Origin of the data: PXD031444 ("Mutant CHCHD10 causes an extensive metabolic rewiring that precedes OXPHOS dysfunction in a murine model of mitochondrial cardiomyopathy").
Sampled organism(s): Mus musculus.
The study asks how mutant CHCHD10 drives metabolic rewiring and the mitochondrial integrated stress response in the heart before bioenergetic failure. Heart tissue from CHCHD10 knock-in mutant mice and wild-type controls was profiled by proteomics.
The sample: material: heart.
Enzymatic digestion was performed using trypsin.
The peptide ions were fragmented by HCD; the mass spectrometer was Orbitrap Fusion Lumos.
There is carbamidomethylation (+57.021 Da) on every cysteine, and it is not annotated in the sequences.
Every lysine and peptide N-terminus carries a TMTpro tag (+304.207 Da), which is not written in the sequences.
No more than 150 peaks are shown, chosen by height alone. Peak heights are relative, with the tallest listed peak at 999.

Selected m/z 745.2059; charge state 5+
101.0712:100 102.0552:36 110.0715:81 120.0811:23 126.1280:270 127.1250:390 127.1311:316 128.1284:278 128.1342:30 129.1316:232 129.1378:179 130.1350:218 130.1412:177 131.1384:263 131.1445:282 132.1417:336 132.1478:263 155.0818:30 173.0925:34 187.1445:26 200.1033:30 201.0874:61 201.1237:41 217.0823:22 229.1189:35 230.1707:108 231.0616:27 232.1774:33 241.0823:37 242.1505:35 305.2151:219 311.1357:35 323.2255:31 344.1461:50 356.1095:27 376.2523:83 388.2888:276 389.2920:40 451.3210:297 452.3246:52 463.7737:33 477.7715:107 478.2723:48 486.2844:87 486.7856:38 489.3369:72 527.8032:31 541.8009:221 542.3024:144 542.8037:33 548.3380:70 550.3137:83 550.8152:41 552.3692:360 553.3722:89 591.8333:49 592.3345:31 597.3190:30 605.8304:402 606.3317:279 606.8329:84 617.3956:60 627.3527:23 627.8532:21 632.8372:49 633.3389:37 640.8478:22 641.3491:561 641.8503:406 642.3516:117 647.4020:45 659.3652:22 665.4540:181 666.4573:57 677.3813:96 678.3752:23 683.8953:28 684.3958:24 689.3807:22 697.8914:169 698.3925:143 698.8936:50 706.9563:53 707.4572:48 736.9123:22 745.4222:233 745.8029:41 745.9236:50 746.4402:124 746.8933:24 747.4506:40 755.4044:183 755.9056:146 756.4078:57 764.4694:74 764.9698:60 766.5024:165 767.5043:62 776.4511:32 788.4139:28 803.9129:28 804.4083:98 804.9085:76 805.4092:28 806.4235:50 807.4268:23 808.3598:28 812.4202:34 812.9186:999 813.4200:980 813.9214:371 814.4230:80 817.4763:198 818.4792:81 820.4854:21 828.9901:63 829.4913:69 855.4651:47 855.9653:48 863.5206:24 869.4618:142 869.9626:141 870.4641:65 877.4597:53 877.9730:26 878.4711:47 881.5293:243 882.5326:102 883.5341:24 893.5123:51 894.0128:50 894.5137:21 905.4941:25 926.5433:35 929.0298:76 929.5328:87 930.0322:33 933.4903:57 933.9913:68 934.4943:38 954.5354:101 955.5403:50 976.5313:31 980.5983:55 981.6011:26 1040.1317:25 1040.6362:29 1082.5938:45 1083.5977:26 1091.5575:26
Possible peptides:
* ALQEAHQQALDDLQAEEDKVN[Deamidated]TLTK	99%
Mods: deamidation on N21 | Error: -1.6 ppm | Matched intensity: 86% | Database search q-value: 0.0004 | Measured neutral mass: 3720.993 Da | Stretches of unproven order: E4-A5
Fragment annotation: 101.07 imm Q; 102.06 imm E; 110.07 imm H; 126.13 reporter; 127.13 reporter; 127.13 reporter; 128.13 reporter; 128.13 reporter; 129.13 reporter; 129.14 reporter; 130.14 reporter; 130.14 reporter; 131.14 reporter; 131.14 reporter; 132.14 reporter; 132.15 reporter; 173.09 EA-CO internal; 200.10 QA internal; 201.09 EA internal; 201.12 LD-CO internal; 217.08 N[Deamidated]T internal; 229.12 LD internal; 231.06 DD internal; 242.15 LQ internal; 305.22 cleaved tag; 344.15 LDD internal; 376.25 b1; 451.32 y1; 452.32 y1 iso1; 477.77 b6 2+; 478.27 b6 2+ iso1; 489.34 b2; 541.80 b7 2+; 542.30 b7 2+ iso1; 542.80 b7 2+ iso2; 548.34 DK internal; 552.37 y2; 553.37 y2 iso1; 597.32 b8-NH3 2+; 605.83 b8 2+; 606.33 b8 2+ iso1; 606.83 b8 2+ iso2; 617.40 b3; 632.84 b9-NH3 2+; 633.34 b9-NH3 2+ iso1; 641.35 b9 2+; 641.85 b9 2+ iso1; 642.35 b9 2+ iso2; 647.40 DKV internal; 665.45 y3; 666.46 y3 iso1; 677.38 EDK internal; 689.38 b10-NH3 2+; 697.89 b10 2+; 698.39 b10 2+ iso1; 698.89 b10 2+ iso2; 706.96 y7 2+; 707.46 y7 2+ iso1; 746.89 b11-NH3 2+; 755.40 b11 2+; 755.91 b11 2+ iso1; 756.41 b11 2+ iso2; 764.47 y8 2+; 764.97 y8 2+ iso1; 766.50 y4; 767.50 y4 iso1; 776.45 EDKV internal; 803.91 b12-H2O 2+; 804.41 b12-NH3 2+; 804.91 b12-NH3 2+ iso1; 805.41 b12-NH3 2+ iso2; 806.42 EEDK internal; 807.43 EEDK internal iso1; 812.92 b12 2+; 813.42 b12 2+ iso1; 813.92 b12 2+ iso2; 814.42 b12 2+ iso3; 817.48 b5; 818.48 b5 iso1; 828.99 y9 2+; 829.49 y9 2+ iso1; 863.52 y5-H2O; 869.46 b13 2+; 869.96 b13 2+ iso1; 870.46 b13 2+ iso2; 881.53 y5; 882.53 y5 iso1; 883.53 y5 iso2; 893.51 y10 2+; 894.01 y10 2+ iso1; 894.51 y10 2+ iso2; 926.54 a6; 929.03 y11 2+; 929.53 y11 2+ iso1; 930.03 y11 2+ iso2; 933.49 b14 2+; 933.99 b14 2+ iso1; 934.49 b14 2+ iso2; 954.54 b6; 955.54 b6 iso1; 980.60 y6; 981.60 y6 iso1; 1082.59 b7; 1083.60 b7 iso1